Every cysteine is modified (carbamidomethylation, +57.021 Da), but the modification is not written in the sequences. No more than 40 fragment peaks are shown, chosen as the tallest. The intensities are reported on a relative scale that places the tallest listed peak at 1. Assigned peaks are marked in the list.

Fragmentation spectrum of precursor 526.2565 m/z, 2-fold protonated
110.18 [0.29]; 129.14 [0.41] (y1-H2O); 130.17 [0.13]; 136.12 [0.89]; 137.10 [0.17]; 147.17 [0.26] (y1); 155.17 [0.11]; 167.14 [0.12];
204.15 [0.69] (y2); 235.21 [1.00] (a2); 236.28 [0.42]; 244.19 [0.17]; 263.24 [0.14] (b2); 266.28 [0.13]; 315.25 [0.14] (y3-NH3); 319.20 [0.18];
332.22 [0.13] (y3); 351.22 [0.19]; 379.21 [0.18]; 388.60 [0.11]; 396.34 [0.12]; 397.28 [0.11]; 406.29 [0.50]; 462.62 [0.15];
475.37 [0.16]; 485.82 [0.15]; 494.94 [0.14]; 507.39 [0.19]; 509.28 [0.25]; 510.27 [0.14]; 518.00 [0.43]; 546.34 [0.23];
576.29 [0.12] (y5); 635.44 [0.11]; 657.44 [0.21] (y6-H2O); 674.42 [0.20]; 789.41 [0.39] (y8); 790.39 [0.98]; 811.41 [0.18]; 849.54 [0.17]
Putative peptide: YVGGVDEQGK
Posterior probability: 0.99
Mods: none
Formula: C45H70N12O17
Monoisotopic mass: 1050.4982 Da
Precursor error: +0.2 ppm
Intensity explained: 32%
Backbone bonds with an ion: 5 of 9
Neutral mass: 1050.498 Da
Residues whose order the peaks leave open: Y1-V2, G3-V5, D6-E7

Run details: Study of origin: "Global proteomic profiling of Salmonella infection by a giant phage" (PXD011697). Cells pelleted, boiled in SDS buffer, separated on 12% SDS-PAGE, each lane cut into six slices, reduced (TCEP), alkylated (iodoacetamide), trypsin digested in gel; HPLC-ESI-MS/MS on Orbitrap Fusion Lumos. Proteins were subjected to digestion with trypsin. Tandem mass spectra were obtained on Orbitrap Fusion Lumos. Fragment tolerance: 0.5 m/z.